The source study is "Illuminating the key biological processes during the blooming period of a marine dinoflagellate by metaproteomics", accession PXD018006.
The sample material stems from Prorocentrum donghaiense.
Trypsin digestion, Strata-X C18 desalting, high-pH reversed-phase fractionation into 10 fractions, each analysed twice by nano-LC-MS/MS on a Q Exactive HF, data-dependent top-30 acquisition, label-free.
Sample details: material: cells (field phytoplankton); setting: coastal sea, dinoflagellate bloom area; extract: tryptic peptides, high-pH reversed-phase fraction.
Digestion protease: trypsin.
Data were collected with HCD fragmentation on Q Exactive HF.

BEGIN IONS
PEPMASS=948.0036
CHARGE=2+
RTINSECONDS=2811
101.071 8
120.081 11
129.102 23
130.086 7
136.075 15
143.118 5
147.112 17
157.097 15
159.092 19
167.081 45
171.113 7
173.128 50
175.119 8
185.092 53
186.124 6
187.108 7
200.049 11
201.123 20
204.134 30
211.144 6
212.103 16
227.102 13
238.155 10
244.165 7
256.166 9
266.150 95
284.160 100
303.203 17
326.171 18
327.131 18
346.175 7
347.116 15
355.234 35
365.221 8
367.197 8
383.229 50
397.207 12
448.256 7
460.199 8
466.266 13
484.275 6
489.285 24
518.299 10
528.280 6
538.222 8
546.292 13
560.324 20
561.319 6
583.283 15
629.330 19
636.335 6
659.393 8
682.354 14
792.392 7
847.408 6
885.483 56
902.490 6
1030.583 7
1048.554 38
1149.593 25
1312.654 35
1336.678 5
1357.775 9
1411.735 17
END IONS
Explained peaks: {"y1-H2O": 129.10, "y1-NH3": 130.09, "immonium Y": 136.08, "y1": 147.11, "immonium W": 159.09, "a2": 173.13, "y2-H2O": 186.12, "y2-NH3": 187.11, "b2": 201.12, "y2": 204.13, "VPS-H2O internal": 266.15, "VPS internal": 284.16, "y3": 303.20, "PEV internal": 326.17, "b4-H2O": 367.20, "VPSV internal": 383.23, "PEVA internal": 397.21, "b5-H2O": 466.27, "b5": 484.28, "y4": 489.29, "PSVVY internal": 546.29, "y5": 560.32, "y6": 659.39, "PEVAWV internal": 682.35, "y8": 885.48, "y9": 1048.55, "y10": 1149.59, "y11": 1312.65, "y12": 1411.74}
Best hit: TVPSVVYTYPEVAWVGK - firm
Mass error: +2.6 ppm | Matched intensity: 64% | Bond coverage: 12 of 16 | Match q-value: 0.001 | Protein: Dihydrolipoyl dehydrogenase (PCOR1329_LOCUS62344, A0ABN9VY94) | Measured neutral mass: 1893.993 Da | Peptide ends: one end was not made by the enzyme